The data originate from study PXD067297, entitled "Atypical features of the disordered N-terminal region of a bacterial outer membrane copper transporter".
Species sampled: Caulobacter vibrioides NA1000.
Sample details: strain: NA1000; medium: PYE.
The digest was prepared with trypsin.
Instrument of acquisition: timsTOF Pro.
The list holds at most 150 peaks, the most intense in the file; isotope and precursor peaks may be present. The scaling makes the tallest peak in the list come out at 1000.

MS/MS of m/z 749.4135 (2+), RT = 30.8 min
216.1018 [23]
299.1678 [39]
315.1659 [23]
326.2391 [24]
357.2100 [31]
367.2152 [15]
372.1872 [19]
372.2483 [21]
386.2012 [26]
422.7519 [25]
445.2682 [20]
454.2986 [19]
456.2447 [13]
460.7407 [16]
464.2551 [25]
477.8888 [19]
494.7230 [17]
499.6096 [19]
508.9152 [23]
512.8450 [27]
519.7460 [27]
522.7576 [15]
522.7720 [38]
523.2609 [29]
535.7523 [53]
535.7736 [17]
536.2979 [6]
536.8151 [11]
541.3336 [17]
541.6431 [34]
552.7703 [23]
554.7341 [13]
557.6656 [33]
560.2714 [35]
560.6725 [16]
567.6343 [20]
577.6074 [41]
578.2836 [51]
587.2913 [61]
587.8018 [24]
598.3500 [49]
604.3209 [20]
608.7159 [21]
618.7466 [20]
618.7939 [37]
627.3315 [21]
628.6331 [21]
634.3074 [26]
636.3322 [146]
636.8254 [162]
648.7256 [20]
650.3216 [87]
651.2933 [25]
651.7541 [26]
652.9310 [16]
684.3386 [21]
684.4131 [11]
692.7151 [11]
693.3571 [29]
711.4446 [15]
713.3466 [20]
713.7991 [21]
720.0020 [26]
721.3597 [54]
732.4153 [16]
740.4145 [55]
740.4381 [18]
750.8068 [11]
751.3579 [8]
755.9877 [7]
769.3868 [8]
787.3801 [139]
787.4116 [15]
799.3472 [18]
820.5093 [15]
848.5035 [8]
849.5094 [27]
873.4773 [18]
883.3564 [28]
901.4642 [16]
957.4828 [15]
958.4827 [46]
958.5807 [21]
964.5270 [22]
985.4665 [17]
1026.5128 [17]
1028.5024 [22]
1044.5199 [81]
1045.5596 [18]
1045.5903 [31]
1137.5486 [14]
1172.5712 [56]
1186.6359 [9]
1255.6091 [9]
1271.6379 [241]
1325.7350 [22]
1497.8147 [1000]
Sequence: LIVQSGIHDAFAAR [50%] / LLVQSGIHDAFAAR [50%]
Fragment ions under the best match: 315.1659 -> VQS internal; 326.2391 -> b3; 372.1872 -> VQSG internal; 386.2012 -> QSGI internal; 454.2986 -> b4; 464.2551 -> y4; 522.7576 -> y10^2; 541.3336 -> b5; 578.2836 -> y11-NH3^2; 598.3500 -> b6; 627.3315 -> y12-H2O^2; 636.3322 -> y12^2; 650.3216 -> y6; 684.3386 -> y13-NH3^2; 711.4446 -> b7; 740.4145 -> precursor-H2O^2; 787.3801 -> y7; 848.5035 -> b8; 957.4828 -> y9; 1026.5128 -> y10-H2O; 1044.5199 -> y10; 1172.5712 -> y11; 1271.6379 -> y12; 1497.8147 -> precursor